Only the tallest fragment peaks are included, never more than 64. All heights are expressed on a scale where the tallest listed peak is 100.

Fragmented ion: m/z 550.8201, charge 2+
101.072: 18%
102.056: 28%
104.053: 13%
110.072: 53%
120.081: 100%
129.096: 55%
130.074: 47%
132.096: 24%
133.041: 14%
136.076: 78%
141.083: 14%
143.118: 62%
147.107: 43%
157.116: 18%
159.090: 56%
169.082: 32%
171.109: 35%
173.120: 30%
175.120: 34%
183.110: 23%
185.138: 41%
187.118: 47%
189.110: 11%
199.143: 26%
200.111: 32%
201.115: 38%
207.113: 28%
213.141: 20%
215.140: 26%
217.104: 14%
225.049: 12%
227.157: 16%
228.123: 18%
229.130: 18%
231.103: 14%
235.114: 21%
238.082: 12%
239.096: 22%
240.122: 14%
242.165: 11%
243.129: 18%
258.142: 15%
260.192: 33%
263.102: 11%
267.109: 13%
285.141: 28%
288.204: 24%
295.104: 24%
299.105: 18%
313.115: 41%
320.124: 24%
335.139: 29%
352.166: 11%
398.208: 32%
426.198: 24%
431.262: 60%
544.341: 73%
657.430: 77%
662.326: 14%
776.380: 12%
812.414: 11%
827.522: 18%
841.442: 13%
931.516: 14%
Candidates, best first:
- EGSGLLLGNLK, probability 99%
Modifications: none
Theoretical neutral mass: 1099.6237 Da
Error: +1.7 ppm
Matched intensity: 20%
Bonds covered: 5 of 10
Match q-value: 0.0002
Species: Homo sapiens
Observed mass: 1099.626 Da
Cleavage: one end was not made by the enzyme
Residues the ladder does not order: E1-S3, G4-L5, G8-N9, L10-K11
Assignments:
mz,ion
102.056,a1
260.192,y2
313.115,b4-H2O
426.198,b5-H2O
431.262,y4
544.341,y5
657.430,y6
827.522,y8
841.442,b9

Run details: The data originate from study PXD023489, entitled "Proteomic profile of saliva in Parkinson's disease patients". Taxonomy: Homo sapiens. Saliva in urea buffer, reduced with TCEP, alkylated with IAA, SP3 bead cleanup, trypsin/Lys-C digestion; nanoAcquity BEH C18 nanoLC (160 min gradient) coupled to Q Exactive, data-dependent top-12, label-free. Recorded for this sample: material: saliva. The protease here was trypsin. Mass spectrometer: Q Exactive.